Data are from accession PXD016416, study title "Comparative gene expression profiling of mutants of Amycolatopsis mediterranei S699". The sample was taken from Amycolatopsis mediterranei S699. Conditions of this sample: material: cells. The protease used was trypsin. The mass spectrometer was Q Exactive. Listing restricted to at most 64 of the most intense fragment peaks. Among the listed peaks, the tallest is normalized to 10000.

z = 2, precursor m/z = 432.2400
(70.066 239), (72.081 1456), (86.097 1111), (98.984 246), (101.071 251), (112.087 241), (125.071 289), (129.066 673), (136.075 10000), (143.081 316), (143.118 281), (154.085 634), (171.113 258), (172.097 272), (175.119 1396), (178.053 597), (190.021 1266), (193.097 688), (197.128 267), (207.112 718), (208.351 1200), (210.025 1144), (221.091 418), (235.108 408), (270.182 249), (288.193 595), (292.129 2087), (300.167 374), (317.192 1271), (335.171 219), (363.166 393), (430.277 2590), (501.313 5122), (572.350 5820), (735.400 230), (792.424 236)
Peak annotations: imm L/I (86.10); a2 (101.07); imm R-NH3 (112.09); b2 (129.07); imm Y (136.08); internal AA (143.08); y1 (175.12); internal GY-CO (193.10); internal YA-CO (207.11); internal GY (221.09); internal YA (235.11); b3 (292.13); y3-NH3 (300.17); y3 (317.19); a4 (335.17); b4 (363.17); y4 (430.28); y5 (501.31); y6 (572.35)
Best candidate: AGYAAIAAR
Est. probability: 99%
Could also be: -
Mods: none
Error: -0.8 ppm
Backbone bonds with an ion: 6 of 8
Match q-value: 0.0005
Protein: DUF885 domain-containing protein (RAM_15115, A0A9R0NVR3)
Observed mass: 862.465 Da
Order not fixed by the main ion series: A1-G2